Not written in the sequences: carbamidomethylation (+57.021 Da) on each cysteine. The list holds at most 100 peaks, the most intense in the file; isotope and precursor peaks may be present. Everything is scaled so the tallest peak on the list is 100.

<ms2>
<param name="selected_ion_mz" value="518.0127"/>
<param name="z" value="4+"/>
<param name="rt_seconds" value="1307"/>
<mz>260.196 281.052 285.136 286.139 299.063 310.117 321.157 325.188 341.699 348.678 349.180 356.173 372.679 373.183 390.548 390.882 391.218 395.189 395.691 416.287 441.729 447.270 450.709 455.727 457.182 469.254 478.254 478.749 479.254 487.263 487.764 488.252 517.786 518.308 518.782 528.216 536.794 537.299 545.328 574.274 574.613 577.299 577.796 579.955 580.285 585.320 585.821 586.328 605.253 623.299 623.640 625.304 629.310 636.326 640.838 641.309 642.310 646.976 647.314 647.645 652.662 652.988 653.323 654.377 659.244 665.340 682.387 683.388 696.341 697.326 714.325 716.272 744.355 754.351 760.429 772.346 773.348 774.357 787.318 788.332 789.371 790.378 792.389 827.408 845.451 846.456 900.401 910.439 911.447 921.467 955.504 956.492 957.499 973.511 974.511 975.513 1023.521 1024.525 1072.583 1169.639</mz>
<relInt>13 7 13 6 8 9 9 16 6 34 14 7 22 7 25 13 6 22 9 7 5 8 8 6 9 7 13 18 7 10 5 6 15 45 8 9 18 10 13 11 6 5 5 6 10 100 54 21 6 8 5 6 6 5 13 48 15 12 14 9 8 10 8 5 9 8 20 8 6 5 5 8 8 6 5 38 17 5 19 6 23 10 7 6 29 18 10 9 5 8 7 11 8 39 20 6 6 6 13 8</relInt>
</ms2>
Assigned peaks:
ion	m/z
y2 +LK	260.196
y4 +GV	416.287
y5 +E	545.328
y6 +H	682.387
y6++	341.699
y7 +Y	845.451
y8 +Q	973.511
y8++	487.263
y9 +V	1072.583
y9++	536.794
y10 +P	1169.639
y10++	585.320
y10+++	390.548
y15+++	579.955
y17+++ +AF	652.662
b4	469.254
b6 +GD	641.309
b6++	321.157
b7 +M	772.346
b8 +Q	900.401
b8++	450.709
y8-H2O	955.504
y8-NH3	956.492
y8-H2O++	478.254
y8-NH3++	478.749
y11-NH3++	640.838
y14-NH3++	792.389
b6-H2O	623.299
b13-NH3++	754.351
a7	744.355
internal FH	285.136
internal EGV	286.139
internal HGD	310.117
internal QPV	325.188
internal AFH	356.173
internal FHGD	457.182
internal PVQY	488.252
y10+++ iso1	390.882
y10+++ iso2	391.218
y8-NH3++ iso1	479.254
y8++ iso1	487.764
y9++ iso1	537.299
y15+++ iso1	580.285
y10++ iso1	585.821
b6 iso1	642.310
y6 iso1	683.388
b7 iso1	773.348
b7 iso2	774.357
y7 iso1	846.456
y8-NH3 iso1	957.499
y8 iso1	974.511
y8 iso2	975.513
Call: LAFHGDMQPVQYHEGVLK (high, 99%)
Modified residues: none; Intensity explained: 61%; From protein: TIGR02265 family protein (MXAN_5830, Q1D056); Residues: 148-165; Order not shown by the fragments: A2-F3, G5-D6, G15-V16, L17-K18

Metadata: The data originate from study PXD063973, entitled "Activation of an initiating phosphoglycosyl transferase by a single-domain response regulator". Biological source: Myxococcus xanthus DK 1622. Recorded for this sample: strain: DK1622 background; material: cells. Digestion of the proteins employed trypsin. For these measurements the instrument was Orbitrap Exploris 480 and fragmentation was done by HCD.